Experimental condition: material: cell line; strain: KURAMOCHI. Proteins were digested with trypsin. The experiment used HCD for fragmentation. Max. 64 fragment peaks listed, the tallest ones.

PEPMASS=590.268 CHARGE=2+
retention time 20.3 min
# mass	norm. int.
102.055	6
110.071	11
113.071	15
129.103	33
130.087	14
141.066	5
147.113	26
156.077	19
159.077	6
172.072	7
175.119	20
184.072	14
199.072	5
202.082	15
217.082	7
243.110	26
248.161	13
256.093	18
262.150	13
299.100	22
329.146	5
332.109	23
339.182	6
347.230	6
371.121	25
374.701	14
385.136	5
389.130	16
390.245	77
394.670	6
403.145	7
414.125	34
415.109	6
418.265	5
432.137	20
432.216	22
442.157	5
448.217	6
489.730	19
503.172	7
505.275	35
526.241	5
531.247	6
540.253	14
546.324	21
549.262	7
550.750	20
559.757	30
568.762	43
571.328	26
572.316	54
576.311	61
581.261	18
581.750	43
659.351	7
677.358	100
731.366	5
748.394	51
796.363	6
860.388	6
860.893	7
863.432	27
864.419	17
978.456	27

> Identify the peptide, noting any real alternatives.
#1 [Carbamyl]-GTDDATADSRK (almost certain)

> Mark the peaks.
y1-H2O (129.103) | y1-NH3 (130.087) | y1 (147.113) | b2-H2O (184.072) | int. TD-H2O (199.072) | b2 (202.082) | int. TD (217.082) | b3-H2O (299.100) | int. TDD (332.109) | y6++ (339.182) | y7++ (374.701) | y3 (390.245) | int. TDDA (403.145) | b4-H2O (414.125) | b4 (432.137) | y8++ (432.216) | y9++ (489.730) | b5 (503.172) | y4 (505.275) | y10-H2O++ (531.247) | y10++ (540.253) | y5 (576.311) | p-H2O++ (581.261) | p-NH3++ (581.750) | y6-H2O (659.351) | y6 (677.358) | y7-NH3 (731.366) | y7 (748.394) | y8 (863.432) | y9 (978.456)

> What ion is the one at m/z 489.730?
The m/z 489.730 peak is y9++, meaning the last 9 residues (DDATADSRK), charge 2+.

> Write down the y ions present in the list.
y1, y3, y4, y5, y6, y7, y8, y9 and y10.

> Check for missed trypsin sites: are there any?
1 missed, following R10.

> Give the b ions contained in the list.
b2, b4 and b5.